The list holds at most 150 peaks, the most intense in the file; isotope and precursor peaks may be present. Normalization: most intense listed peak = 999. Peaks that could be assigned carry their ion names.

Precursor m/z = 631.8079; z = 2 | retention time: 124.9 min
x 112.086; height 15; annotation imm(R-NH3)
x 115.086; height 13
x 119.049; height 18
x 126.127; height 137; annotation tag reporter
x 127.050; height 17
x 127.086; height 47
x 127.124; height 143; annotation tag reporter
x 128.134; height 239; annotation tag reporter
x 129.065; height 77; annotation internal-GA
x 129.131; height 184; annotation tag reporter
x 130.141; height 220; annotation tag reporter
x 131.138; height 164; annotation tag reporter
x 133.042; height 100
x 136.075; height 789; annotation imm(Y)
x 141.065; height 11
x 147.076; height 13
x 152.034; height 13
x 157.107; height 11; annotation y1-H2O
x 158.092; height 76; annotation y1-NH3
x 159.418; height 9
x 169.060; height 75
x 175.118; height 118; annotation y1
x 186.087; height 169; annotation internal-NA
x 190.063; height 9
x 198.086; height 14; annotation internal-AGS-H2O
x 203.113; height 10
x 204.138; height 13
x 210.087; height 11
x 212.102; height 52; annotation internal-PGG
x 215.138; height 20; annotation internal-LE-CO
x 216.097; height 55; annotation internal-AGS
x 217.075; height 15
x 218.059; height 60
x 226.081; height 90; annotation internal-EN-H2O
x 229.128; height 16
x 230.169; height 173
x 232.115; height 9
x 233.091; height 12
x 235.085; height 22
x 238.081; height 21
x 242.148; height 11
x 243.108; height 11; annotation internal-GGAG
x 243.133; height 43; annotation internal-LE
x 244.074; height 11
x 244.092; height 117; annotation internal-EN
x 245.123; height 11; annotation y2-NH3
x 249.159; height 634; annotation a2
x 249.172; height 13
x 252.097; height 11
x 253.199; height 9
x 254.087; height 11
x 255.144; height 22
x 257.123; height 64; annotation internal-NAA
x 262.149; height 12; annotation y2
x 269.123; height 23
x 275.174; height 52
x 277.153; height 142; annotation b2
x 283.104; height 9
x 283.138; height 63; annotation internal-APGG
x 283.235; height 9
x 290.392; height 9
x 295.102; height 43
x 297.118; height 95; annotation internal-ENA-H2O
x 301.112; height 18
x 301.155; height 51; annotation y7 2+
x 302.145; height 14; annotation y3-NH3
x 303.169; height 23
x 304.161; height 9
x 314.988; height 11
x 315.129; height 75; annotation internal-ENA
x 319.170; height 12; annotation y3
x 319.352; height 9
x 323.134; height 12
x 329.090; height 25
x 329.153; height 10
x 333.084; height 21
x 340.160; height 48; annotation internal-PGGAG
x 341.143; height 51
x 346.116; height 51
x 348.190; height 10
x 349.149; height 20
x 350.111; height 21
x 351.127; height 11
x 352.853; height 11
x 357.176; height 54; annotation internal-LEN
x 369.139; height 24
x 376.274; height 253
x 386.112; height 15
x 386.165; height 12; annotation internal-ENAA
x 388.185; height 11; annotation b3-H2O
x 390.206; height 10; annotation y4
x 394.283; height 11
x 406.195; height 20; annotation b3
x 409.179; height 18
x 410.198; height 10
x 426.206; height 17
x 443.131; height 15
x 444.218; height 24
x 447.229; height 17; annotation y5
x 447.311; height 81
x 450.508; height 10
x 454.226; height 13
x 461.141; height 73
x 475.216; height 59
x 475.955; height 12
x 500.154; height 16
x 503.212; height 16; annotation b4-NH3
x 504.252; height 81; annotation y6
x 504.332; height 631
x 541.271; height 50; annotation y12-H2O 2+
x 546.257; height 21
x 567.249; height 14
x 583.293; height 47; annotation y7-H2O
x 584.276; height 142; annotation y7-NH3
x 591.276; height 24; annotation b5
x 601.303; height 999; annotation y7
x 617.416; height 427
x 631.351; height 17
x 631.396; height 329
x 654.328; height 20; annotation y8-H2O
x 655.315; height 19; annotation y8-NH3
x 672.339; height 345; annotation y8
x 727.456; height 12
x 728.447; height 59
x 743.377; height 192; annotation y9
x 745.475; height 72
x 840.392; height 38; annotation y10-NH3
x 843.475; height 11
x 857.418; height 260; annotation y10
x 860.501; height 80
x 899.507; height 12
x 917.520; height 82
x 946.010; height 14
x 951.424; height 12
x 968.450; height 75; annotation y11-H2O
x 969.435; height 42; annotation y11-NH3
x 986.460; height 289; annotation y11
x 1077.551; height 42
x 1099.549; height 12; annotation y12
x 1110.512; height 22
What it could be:
* YLENAAPGGAGSR (99%)
Modified residues: none
Precursor error: -3.1 ppm
Matched intensity: 64%
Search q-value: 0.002
Protein: MIR domain-containing protein (CHLRE_16g665450v5, A0A2K3CTW4)
Protein positions: 1728-1740

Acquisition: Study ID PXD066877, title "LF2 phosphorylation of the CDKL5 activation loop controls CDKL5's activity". Origin (species): Chlamydomonas reinhardtii. Recorded for this sample: method: TMT 6-plex, Q Exactive Plus. Enzymatic digestion was performed using trypsin. Fragmentation: HCD.